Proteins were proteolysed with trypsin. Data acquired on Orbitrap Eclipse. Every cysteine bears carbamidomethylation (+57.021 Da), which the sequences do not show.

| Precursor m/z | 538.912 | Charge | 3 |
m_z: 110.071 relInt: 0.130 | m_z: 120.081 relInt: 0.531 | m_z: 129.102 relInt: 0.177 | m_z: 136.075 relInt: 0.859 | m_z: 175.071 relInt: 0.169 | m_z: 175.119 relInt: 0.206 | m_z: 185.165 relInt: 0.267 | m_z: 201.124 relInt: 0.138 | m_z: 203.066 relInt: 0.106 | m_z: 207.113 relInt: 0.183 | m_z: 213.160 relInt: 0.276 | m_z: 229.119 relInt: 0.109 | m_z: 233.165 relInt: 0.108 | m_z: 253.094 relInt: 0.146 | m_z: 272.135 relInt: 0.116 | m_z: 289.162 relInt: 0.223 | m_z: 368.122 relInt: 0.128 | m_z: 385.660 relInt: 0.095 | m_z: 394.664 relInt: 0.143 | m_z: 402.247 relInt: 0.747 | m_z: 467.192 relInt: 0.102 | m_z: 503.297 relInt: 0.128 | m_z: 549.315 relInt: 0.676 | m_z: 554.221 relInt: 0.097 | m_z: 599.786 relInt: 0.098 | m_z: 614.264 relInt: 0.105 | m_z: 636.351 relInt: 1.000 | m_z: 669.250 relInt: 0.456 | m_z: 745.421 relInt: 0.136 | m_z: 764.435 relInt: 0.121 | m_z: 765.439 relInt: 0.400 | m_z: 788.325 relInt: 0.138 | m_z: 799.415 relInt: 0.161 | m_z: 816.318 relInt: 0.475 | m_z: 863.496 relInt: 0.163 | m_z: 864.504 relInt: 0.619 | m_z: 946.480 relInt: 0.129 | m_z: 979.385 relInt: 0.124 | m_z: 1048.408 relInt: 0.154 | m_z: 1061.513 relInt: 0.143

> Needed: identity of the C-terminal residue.
R = arginine.

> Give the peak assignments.
- 175.12: y1
- 289.16: y2
- 402.25: y3
- 549.32: y4
- 636.35: y5
- 799.42: y6
- 946.48: y7
- 1061.51: y8
- 599.79: y9++
- 203.07: b2
- 554.22: b5
- 669.25: b6
- 816.32: b7
- 979.39: b8
- 272.14: y2-NH3
- 1048.41: b9-H2O
- 175.07: a2
- 788.33: a7
- 253.09: internal-DH
- 368.12: internal-DHD
- 467.19: internal-VDHD
- 110.07: immonium H
- 120.08: immonium F
- 136.08: immonium Y

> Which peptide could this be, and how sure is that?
{"DSVDHDFYSFINR": 0.99}

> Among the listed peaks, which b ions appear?
b2, b5, b6, b7 and b8.

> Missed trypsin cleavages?
Missed sites: 0.

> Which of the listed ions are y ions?
y1, y2, y3, y4, y5, y6, y7, y8 and y9.